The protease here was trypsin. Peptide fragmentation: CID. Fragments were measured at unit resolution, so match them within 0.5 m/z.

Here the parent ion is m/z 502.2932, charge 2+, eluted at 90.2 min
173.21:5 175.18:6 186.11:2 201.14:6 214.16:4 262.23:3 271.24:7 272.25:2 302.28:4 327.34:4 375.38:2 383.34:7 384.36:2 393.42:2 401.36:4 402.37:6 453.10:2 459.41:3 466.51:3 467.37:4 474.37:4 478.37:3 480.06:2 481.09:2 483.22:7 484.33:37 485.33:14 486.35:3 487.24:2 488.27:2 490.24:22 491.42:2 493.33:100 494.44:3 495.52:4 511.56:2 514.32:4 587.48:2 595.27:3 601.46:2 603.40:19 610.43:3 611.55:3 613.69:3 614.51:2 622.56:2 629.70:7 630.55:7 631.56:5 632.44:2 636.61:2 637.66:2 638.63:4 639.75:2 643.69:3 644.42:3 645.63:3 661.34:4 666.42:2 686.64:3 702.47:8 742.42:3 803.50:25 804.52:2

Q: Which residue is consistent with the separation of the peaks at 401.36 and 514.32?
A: A residue mass of 113.08, that of leucine or isoleucine (L/I), matches the observed gap of 112.96.

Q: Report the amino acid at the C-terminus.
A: The residue is arginine (R).

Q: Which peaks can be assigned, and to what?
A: 175.18 is y1 | 262.23 is y2 | 375.38 is y3 | 490.24 is y4 | 603.40 is y5 | 702.47 is y6 | 803.50 is y7 | 201.14 is b2 | 401.36 is b4 | 514.32 is b5 | 742.42 is b7 | 383.34 is b4-H2O | 173.21 is a2 | 493.33 is precursor-H2O^2 | 384.36 is b4-H2O 13C | 491.42 is y4 13C | 804.52 is y7 13C

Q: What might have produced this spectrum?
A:
#1 SLTVLDLSR (high)

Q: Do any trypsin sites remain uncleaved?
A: No site was missed.

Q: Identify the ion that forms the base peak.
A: Peak at m/z 493.33, assigned precursor-H2O^2: the whole peptide after loss of water.

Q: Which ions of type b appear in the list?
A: b2, b4, b5 and b7.